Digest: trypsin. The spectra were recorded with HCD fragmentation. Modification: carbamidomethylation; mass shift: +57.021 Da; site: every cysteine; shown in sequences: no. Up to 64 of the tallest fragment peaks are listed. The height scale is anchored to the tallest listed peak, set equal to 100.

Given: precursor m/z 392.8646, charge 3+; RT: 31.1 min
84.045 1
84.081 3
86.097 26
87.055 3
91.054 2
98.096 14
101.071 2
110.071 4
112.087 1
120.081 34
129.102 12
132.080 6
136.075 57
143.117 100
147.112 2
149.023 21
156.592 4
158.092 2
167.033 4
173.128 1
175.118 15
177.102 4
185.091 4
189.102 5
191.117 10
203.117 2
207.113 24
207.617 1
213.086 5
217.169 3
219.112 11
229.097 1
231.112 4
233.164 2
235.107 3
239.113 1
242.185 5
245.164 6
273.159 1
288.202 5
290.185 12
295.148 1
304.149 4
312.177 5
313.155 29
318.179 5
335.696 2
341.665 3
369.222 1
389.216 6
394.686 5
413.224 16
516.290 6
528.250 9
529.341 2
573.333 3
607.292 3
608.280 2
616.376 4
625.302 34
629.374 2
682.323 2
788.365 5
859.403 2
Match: unidentified